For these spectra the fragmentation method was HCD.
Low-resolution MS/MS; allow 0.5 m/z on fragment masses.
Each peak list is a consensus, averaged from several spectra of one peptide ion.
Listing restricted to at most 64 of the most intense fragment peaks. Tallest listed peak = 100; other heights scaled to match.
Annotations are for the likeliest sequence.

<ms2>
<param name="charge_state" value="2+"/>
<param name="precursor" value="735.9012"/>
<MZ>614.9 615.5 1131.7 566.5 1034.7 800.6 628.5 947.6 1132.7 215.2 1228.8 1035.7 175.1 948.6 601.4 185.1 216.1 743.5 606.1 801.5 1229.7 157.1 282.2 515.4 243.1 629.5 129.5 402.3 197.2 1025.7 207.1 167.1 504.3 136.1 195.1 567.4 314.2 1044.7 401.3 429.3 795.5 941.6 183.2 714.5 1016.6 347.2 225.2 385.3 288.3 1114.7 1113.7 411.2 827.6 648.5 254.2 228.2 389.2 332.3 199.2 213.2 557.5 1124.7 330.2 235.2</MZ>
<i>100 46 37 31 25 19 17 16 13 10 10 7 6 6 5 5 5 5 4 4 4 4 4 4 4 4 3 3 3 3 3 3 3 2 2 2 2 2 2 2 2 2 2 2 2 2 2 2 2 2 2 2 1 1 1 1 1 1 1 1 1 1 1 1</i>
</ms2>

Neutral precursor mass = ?
1469.788 Da, found by subtracting 1.00728 from the m/z and multiplying the difference by 2.

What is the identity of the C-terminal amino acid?
Arginine [R].

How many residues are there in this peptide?
Residues: 13.

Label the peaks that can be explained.
ion	m/z
y1+ +R	175.1
y2+ +L	288.3
y3+ +N	402.3
y4+ +L	515.4
y5+ +L	628.5
y6+ +D	743.5
y7+ +G	800.6
y8+ +F	947.6
y9+ +S	1034.7
y10+ +P	1131.7
y10++	566.5
y11+ +P	1228.8
y11++	614.9
b2+ +EL	243.1
y1-H2O+	157.1
a2+	215.2
y5+ isotope	629.5
y7+ isotope	801.5
y8+ isotope	948.6
y9+ isotope	1035.7
y10+ isotope	1132.7
y11+ isotope	1229.7

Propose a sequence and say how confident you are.
ELPPSFGDLLNLR (0.99)